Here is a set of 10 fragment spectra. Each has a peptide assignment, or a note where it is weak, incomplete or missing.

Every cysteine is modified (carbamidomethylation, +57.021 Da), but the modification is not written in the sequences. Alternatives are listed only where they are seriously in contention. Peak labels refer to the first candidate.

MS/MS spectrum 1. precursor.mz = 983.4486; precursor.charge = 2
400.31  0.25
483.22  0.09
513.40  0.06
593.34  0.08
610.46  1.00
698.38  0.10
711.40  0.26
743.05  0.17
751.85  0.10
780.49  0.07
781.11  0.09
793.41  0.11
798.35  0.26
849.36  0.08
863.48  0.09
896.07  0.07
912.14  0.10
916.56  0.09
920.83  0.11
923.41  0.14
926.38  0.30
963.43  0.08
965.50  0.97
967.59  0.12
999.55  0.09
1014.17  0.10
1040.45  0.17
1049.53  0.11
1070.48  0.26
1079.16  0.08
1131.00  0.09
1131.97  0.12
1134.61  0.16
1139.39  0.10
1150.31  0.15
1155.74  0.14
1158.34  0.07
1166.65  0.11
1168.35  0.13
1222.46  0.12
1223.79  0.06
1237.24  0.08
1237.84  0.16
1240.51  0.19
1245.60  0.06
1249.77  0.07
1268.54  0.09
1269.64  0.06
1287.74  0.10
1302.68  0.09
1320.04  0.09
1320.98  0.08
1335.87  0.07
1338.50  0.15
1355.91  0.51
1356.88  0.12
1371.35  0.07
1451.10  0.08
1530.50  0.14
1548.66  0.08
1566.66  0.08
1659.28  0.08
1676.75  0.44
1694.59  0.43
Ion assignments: 400.31 -> y3 +QPR; 610.46 -> y5 +PL; 711.40 -> y6 +T; 798.35 -> y7 +S; 926.38 -> y9 +GA; 1155.74 -> y11 +ND; 1268.54 -> y12 +I; 1355.91 -> y13 +S; 698.38 -> b7; 1040.45 -> b10 +IND; 1168.35 -> b12 +GA; 1566.66 -> b16; 1694.59 -> b17 +Q; 780.49 -> y7-H2O; 793.41 -> b8-H2O; 999.55 -> b11-H3PO4; 1070.48 -> b12-H3PO4; 1338.50 -> b14-H2O; 1548.66 -> b16-H2O; 1676.75 -> b17-H2O; 593.34 -> b6-H2O or y5-NH3; 1269.64 -> y12 iso1; 1356.88 -> y13 iso1
Best match: S[+79.9663]GDGTISINDGASTPLQPR, 0.55; or SGDGT[+79.9663]ISINDGASTPLQPR, 0.30; or SGDGTIS[+79.9663]INDGASTPLQPR, 0.15
These differ only in where the modification sits.
Precursor neutral mass: 1964.883 Da

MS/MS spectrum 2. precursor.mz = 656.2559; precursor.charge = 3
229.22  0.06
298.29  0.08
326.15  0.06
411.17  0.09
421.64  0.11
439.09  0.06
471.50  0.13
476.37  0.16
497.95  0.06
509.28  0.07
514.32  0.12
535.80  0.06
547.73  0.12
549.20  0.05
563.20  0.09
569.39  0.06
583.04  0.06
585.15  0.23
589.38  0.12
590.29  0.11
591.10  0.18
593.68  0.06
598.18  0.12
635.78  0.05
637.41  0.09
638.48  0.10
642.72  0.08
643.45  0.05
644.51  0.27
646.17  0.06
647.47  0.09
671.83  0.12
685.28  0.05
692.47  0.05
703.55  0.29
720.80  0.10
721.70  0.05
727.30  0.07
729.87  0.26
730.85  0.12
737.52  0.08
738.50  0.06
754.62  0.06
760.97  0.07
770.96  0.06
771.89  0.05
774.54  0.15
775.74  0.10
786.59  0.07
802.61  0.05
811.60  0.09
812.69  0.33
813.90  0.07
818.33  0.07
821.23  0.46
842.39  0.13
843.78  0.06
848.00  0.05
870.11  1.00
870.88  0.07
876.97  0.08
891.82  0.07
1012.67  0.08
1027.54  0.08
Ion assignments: 727.30 -> y5; 842.39 -> y6 +D; 421.64 -> y6 2+; 642.72 -> y9 2+ +S[+79.9663]FK; 729.87 -> y11 2+ +SS; 786.59 -> y12 2+ +L; 870.11 -> y13 2+ +S[+79.9663]; 229.22 -> b2 +VE; 509.28 -> b4 +S[+79.9663]L; 637.41 -> y10-H3PO4 2+; 720.80 -> y11-H2O 2+; 737.52 -> y12-H3PO4 2+; 821.23 -> y13-H3PO4 2+; 411.17 -> b4-H3PO4; 585.15 -> b6-H3PO4; 1027.54 -> b9-H3PO4; 514.32 -> b9-H3PO4 2+; 848.00 -> b14-H3PO4 2+; 563.20 -> b9 2+ or y4-NH3
Best match: VES[+79.9663]LSSS[+79.9663]FKDFEM[+15.9949]ER, 0.75; or VESLS[+79.9663]SS[+79.9663]FKDFEM[+15.9949]ER, 0.15
These differ only in where the modification sits.
Precursor neutral mass: 1965.746 Da

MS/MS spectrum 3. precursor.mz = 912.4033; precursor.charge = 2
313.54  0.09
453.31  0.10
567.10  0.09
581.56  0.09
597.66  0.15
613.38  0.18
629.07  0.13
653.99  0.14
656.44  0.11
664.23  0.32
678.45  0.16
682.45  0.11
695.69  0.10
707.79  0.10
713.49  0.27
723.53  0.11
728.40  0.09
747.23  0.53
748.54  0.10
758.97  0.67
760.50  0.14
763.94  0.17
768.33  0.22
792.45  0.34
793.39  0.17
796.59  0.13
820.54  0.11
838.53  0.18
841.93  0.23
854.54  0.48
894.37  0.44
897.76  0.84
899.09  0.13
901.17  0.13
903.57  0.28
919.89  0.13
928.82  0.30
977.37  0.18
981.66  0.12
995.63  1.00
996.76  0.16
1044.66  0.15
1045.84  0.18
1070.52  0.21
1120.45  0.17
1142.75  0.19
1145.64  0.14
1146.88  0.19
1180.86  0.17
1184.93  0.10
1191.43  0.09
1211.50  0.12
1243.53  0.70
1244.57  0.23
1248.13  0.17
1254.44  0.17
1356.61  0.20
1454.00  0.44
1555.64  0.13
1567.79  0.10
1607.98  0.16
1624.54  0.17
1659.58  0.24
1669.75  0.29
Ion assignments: 995.63 -> y10; 1142.75 -> y11 +M[+15.9949]; 1243.53 -> y12 +T; 1356.61 -> y13 +I; 1454.00 -> y14 +P; 1567.79 -> y16 +GG; 581.56 -> b8; 682.45 -> b9 +T; 1070.52 -> b13; 656.44 -> y7-H3PO4; 713.49 -> y8-H3PO4; 897.76 -> y10-H3PO4; 1044.66 -> y11-H3PO4; 1145.64 -> y12-H3PO4; 792.45 -> y18-H3PO4 2+; 903.57 -> prec-H2O 2+; 996.76 -> y10 iso1; 1244.57 -> y12 iso1
Best match: AAGGGGPITM[+15.9949]PSGGGS[+79.9663]PTQK, 0.85; or AAGGGGPITM[+15.9949]PSGGGSPT[+79.9663]QK, 0.10
These differ only in where the modification sits.
Molecular formula: C71H119N22O30PS; Calculated monoisotopic mass: 1822.7921 Da; Precursor neutral mass: 1822.792 Da

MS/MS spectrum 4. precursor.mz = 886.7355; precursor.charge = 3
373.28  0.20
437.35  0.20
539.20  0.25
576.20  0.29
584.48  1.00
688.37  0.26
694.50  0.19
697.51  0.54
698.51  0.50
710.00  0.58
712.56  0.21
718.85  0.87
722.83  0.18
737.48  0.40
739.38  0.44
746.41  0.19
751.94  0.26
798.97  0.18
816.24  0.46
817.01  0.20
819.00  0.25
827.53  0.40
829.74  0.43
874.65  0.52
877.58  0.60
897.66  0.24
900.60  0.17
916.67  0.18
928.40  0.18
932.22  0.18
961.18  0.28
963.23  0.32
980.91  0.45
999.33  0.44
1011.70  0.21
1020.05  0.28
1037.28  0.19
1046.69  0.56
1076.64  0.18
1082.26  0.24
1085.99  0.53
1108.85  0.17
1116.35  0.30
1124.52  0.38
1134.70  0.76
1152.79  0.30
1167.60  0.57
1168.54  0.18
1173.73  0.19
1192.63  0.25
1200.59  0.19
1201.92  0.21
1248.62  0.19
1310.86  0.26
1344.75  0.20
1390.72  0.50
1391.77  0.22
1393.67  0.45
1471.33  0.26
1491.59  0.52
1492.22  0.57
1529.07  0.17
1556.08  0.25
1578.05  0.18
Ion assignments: 373.28 -> y3 +PEK; 827.53 -> y7; 928.40 -> y8 +T; 999.33 -> y9 +A; 1167.60 -> y11 +PA; 718.85 -> y14 2+ +PAT; 1046.69 -> y21 2+; 1082.26 -> y22 2+ +A; 1201.92 -> y25 2+ +PAA; 739.38 -> b10; 1390.72 -> b17; 1491.59 -> b18 +T; 916.67 -> b22 2+; 980.91 -> b23 2+ +E; 1085.99 -> b25 2+ +PL; 1124.52 -> b15-H3PO4; 1393.67 -> b18-H3PO4; 697.51 -> b18-H3PO4 2+; 737.48 -> b18-H2O 2+; 932.22 -> b23-H3PO4 2+; 1037.28 -> b25-H3PO4 2+; 1134.70 -> b26-H2O 2+; 1152.79 -> y25-H3PO4 2+ or y24 2+; 1168.54 -> y11 iso1; 1391.77 -> b17 iso1
Best match: GGAAPAAAGDAS[+79.9663]GSTPATPAATEPLDPEK, 0.35; or GGAAPAAAGDASGS[+79.9663]TPATPAATEPLDPEK, 0.30; or GGAAPAAAGDASGST[+79.9663]PATPAATEPLDPEK, 0.25
These differ only in where the modification sits.
Precursor neutral mass: 2657.185 Da

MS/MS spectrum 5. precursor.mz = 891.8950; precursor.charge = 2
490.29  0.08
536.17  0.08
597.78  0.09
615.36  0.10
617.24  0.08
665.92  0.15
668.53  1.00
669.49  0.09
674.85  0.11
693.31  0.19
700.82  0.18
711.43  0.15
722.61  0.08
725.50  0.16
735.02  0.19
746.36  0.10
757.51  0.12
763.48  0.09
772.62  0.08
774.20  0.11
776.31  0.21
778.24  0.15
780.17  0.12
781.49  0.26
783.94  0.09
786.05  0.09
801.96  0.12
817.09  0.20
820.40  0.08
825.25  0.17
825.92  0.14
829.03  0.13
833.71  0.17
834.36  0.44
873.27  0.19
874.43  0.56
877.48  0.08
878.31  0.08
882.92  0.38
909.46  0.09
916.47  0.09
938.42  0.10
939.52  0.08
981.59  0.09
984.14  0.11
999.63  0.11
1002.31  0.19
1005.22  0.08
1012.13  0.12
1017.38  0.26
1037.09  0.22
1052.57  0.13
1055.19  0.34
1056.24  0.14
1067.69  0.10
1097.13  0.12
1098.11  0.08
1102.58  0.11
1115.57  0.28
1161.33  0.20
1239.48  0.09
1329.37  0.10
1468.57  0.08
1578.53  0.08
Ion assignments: 668.53 -> y7; 781.49 -> y8 +L; 909.46 -> y10 +GA; 874.43 -> b8; 1115.57 -> b11 +GAL; 763.48 -> y8-H2O; 490.29 -> b5-NH3; 882.92 -> prec-H2O 2+; 669.49 -> y7 iso1
Best match: M[+15.9949]SQSGSLS[+79.9663]GALPGGANPR, 0.40; or M[+15.9949]SQSGS[+79.9663]LSGALPGGANPR, 0.25; or M[+15.9949]S[+79.9663]QSGSLSGALPGGANPR, 0.10; or M[+15.9949]SQS[+79.9663]GSLSGALPGGANPR, 0.10
These differ only in where the modification sits.
Precursor neutral mass: 1781.775 Da

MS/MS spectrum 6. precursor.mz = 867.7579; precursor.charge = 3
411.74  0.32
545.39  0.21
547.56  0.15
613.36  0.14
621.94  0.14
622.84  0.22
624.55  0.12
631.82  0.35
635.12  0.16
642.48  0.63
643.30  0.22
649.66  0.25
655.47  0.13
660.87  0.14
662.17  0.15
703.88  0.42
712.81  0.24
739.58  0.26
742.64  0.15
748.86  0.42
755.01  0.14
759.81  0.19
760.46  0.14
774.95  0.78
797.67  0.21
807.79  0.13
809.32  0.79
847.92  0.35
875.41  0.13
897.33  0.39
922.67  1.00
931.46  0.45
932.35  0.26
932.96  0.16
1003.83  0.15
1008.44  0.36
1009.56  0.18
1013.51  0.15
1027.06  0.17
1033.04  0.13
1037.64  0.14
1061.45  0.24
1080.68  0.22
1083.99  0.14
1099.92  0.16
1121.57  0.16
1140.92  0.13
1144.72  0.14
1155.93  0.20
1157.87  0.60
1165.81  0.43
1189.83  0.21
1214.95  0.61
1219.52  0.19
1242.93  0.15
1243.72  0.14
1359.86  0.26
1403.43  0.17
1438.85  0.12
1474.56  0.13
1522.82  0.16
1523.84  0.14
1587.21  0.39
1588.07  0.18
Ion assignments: 545.39 -> y5; 642.48 -> y6 +P; 809.32 -> y7 +S[+79.9663]; 1008.44 -> y9 +AQ; 621.94 -> y11 2+ +YA; 1359.86 -> b13; 1522.82 -> b14 +Y; 797.67 -> b15 2+ +A; 897.33 -> b17 2+ +AQ; 1157.87 -> b22 2+; 1061.45 -> y10-H2O; 1144.72 -> y11-H3PO4; 631.82 -> b13-H3PO4 2+; 712.81 -> b14-H3PO4 2+; 748.86 -> b15-H3PO4 2+; 847.92 -> b17-H3PO4 2+; 931.46 -> b18-H3PO4 2+; 643.30 -> y6 iso1; 1009.56 -> y9 iso1; 1523.84 -> b14 iso1
Best match: RSS[+79.9663]APGAQQLLGLYAAQS[+79.9663]PSGLLR, 0.45; or RS[+79.9663]SAPGAQQLLGLYAAQS[+79.9663]PSGLLR, 0.40
These differ only in where the modification sits.
Precursor neutral mass: 2600.252 Da

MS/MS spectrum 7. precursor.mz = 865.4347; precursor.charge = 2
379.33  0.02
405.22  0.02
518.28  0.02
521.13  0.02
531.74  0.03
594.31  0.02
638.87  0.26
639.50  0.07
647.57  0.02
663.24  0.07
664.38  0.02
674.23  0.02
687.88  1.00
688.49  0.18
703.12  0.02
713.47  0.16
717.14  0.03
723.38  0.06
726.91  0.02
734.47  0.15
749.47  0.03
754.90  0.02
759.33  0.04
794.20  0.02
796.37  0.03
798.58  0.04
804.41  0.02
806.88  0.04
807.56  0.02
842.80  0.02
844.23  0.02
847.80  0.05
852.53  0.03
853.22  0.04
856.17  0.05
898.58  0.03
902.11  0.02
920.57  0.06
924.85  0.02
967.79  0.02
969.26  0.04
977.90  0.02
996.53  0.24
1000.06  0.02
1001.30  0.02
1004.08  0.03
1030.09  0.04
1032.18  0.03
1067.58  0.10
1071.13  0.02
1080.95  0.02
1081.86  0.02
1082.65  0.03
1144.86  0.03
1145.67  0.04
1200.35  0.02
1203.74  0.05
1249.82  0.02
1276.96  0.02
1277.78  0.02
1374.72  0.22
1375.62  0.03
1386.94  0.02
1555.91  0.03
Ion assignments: 996.53 -> y10; 1067.58 -> y11 +A; 1374.72 -> y14 +PPL; 687.88 -> y14 2+; 723.38 -> y15 2+ +A; 734.47 -> b8; 1555.91 -> b17; 898.58 -> y10-H3PO4; 1082.65 -> y12-H3PO4; 638.87 -> y14-H3PO4 2+; 1145.67 -> b13-H3PO4; 1375.62 -> y14 iso1
Best match: VNAAPPLAPSGS[+79.9663]TGALAR, 0.50; or VNAAPPLAPSGST[+79.9663]GALAR, 0.35; or VNAAPPLAPS[+79.9663]GSTGALAR, 0.15
These differ only in where the modification sits.
Precursor neutral mass: 1728.855 Da

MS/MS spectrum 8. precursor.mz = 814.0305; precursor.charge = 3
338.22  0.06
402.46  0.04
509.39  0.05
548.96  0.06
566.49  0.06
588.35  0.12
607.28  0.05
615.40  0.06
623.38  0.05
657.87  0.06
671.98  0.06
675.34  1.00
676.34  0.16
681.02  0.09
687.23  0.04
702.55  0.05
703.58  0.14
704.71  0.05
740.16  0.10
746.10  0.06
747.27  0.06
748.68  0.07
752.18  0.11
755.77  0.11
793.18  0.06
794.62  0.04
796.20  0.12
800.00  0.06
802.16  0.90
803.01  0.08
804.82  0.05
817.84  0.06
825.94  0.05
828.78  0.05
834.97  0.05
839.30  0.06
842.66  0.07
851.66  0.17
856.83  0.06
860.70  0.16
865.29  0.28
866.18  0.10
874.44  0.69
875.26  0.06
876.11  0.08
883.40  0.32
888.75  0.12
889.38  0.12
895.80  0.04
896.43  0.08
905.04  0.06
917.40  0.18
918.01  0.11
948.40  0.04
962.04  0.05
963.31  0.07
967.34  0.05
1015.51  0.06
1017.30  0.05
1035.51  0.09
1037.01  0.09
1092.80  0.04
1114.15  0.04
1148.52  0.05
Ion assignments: 675.34 -> y6; 889.38 -> y8 +TL; 740.16 -> y13 2+; 860.70 -> y16 2+ +PSG; 888.75 -> y17 2+ +G; 917.40 -> y18 2+ +G; 1037.01 -> y21 2+ +PAA; 607.28 -> b6; 1148.52 -> b12; 883.40 -> b18 2+; 851.66 -> y16-H2O 2+; 509.39 -> b6-H3PO4; 874.44 -> b18-H2O 2+; 676.34 -> y6 iso1
Best match: SLS[+79.9663]PAAGGPSGWNTSTTLPSSNDR, 0.80; or S[+79.9663]LSPAAGGPSGWNTSTTLPSSNDR, 0.10
These differ only in where the modification sits.
Precursor neutral mass: 2439.070 Da

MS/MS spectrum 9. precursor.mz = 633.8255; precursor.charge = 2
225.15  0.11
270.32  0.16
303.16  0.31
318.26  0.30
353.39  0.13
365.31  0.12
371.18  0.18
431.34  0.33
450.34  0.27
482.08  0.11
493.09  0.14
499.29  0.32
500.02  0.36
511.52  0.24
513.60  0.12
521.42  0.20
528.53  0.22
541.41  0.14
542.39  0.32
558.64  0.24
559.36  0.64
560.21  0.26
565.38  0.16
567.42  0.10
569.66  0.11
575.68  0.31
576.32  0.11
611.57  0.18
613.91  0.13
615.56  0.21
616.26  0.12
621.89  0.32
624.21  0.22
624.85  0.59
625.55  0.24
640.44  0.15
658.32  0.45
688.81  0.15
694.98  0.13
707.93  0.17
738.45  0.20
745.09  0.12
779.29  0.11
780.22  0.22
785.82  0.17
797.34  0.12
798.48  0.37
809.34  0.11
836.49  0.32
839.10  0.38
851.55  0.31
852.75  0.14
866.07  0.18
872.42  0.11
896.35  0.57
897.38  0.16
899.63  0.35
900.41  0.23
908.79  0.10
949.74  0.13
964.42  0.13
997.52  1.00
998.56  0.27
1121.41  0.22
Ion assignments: 318.26 -> y3 +GNK; 431.34 -> y4 +L; 559.36 -> y5 +Q; 658.32 -> y6 +V; 896.35 -> y8 +GT[+79.9663]; 997.52 -> y9 +T; 499.29 -> y9 2+; 270.32 -> b3 +LGV; 371.18 -> b4 +T; 836.49 -> b8; 541.41 -> y5-H2O; 798.48 -> y8-H3PO4; 899.63 -> y9-H3PO4; 450.34 -> y9-H3PO4 2+; 500.02 -> y10-H3PO4 2+; 528.53 -> y11-H3PO4 2+; 738.45 -> b8-H3PO4; 851.55 -> b9-H3PO4; 624.85 -> prec-H2O 2+; 560.21 -> y5 iso1; 852.75 -> b9-H3PO4 iso1; 897.38 -> y8 iso1
Best match: LGVTGT[+79.9663]VQLGNK, 0.98
Molecular formula: C51H92N15O20P; Calculated monoisotopic mass: 1265.6381 Da; Precursor neutral mass: 1265.636 Da

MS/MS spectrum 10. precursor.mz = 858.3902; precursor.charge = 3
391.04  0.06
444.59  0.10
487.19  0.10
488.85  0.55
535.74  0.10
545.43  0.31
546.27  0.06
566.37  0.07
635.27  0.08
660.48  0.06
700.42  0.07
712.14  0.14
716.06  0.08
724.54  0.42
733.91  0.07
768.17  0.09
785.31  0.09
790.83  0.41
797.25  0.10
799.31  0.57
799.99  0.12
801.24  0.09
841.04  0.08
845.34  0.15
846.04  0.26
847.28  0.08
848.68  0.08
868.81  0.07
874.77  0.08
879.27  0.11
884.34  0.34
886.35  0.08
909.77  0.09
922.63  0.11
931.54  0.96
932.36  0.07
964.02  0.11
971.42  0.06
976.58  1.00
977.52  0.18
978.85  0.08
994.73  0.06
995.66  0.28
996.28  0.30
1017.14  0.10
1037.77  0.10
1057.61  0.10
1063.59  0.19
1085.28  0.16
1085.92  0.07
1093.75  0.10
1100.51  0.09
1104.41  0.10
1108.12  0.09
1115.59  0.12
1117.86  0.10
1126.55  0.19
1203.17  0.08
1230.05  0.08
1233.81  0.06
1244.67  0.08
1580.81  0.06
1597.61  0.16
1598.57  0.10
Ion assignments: 879.27 -> y7; 976.58 -> y8 +P; 488.85 -> y8 2+; 545.43 -> y9 2+ +I; 724.54 -> y12 2+ +PFN; 845.34 -> y15 2+ +GAN; 931.54 -> y17 2+ +TA; 995.66 -> y19 2+ +GA; 712.14 -> b7; 884.34 -> b9 +TA; 1597.61 -> b16; 799.31 -> b16 2+; 922.63 -> y17-H2O 2+; 733.91 -> b15-H2O 2+; 996.28 -> b20-H2O 2+; 785.31 -> a8; 1126.55 -> b12 or b22 2+; 977.52 -> y8 iso1; 1598.57 -> b16 iso1
Best match: STT[+79.9663]DVGATAGANPFNIPADEEIFR, 0.35; or ST[+79.9663]TDVGATAGANPFNIPADEEIFR, 0.35; or S[+79.9663]TTDVGATAGANPFNIPADEEIFR, 0.15
These differ only in where the modification sits.
Precursor neutral mass: 2572.149 Da

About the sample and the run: Sample conditions: organism: Chlamydomonas reinhardtii; material: cells; genotype: tar1-1 mutant; medium: photoautotrophic, nitrogen-deficient, air with 5% CO2. Cleavage enzyme: trypsin. Acquisition instrument: LTQ Orbitrap. MS2 resolution: low (0.5 m/z tolerance).